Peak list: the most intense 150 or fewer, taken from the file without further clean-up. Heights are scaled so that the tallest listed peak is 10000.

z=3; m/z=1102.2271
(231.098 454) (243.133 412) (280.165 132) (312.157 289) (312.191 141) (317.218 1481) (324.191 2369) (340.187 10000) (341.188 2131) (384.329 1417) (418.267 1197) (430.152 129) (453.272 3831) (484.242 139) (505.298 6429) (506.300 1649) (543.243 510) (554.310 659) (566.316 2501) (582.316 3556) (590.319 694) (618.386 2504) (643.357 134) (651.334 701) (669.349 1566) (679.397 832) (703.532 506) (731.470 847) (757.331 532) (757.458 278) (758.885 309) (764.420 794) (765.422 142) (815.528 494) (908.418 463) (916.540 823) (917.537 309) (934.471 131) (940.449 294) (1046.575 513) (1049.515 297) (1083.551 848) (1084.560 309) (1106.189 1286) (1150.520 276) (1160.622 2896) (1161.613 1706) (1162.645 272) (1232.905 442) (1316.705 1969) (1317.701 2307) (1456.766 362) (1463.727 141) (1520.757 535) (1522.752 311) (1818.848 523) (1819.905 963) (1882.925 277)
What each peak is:
| m/z | ion |
|---|---|
| 231.098 | int TE |
| 243.133 | int LE |
| 317.218 | y3+ |
| 324.191 | b3+ |
| 340.187 | int PLE |
| 341.188 | int PLE 13C |
| 418.267 | y4+ |
| 453.272 | int LPLE |
| 505.298 | y5+ |
| 506.300 | y5+ 13C |
| 566.316 | b5+ |
| 582.316 | int PLELE |
| 618.386 | y6+ |
| 669.349 | int PLELES |
| 679.397 | b6+ |
| 731.470 | y7+ |
| 916.540 | y9+ |
| 917.537 | y9+ 13C |
| 1160.622 | y11+ |
| 1316.705 | y13+ |
| 1317.701 | y13+ 13C |
| 1456.766 | y15-CH4SO+ |
| 1463.727 | y14+ |
| 1520.757 | y15+ |
| 1882.925 | y19+ |
Plausible peptides:
1. (ac)-ALPLELESLTEAISAGM(ox)GM(ox)GVDENALISTLGK - 0.90
Mods: acetylation on the N-terminus, oxidation on M17 and oxidation on M19
Chemical formula: C141H238N34O52S2
Calculated mass: 3303.6466 Da
Intensity explained: 76%
Observed mass: 3303.659 Da
Order taken from the database: A1-P3, L4-E5, E7-I13, S14-M17, G20-V21, D22-E23, N24-A25, L30-K32

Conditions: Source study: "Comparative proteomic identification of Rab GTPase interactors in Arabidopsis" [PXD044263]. This sample is of Arabidopsis thaliana origin. Sample conditions: strain: Col-0; material: roots; treatment: naphthyl acetic acid; dose: 5 µM; time: 3 days after treatment (17 days growth); medium: 0.3x Murashige and Skoog, 1% sucrose, liquid; extract: anti-GFP co-immunoprecipitation of crosslinked microsomes. The proteins had been digested by trypsin. Spectra from Q Exactive.